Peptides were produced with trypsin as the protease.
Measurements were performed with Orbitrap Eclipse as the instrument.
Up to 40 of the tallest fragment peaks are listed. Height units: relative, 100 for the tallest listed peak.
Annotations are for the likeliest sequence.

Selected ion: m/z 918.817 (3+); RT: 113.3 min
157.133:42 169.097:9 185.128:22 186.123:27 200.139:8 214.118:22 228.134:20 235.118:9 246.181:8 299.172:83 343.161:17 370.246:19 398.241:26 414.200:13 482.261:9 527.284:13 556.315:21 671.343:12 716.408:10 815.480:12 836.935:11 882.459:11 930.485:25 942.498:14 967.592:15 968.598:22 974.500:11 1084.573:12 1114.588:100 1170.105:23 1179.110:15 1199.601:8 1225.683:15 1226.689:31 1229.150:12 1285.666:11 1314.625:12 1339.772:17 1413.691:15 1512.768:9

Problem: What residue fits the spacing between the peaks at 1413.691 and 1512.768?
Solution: The peaks are 99.077 apart, matching valine (V) with residue mass 99.068.

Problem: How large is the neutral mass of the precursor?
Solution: By the relation M = (m/z − 1.00728) × 3, M is 2753.429 Da.

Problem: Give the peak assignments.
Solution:
y2 246.181
y4 556.315
y5 671.343
y8 942.498
y10 1084.573
y11 1199.601
y12 1314.625
y13 1413.691
y14 1512.768
y17^2+ 930.485
y21^2+ 1114.588
y22^2+ 1179.110
y24^2+ 1285.666
b2 185.128
b3 299.172
b4 398.241
b5 527.284
y22-18^2+ 1170.105
a2 157.133
a4 370.246
internal-PA 169.097
internal-NV-28 186.123
internal-IN-28 200.139
internal-NV 214.118
internal-IN 228.134
internal-PH 235.118
internal-NVE 343.161

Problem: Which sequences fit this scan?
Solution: AINVEPALSPHLVVDDAASAIDFYVK [confident, 99%]

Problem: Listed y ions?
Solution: y2, y4, y5, y8, y10, y11, y12, y13, y14, y17, y21, y22 and y24.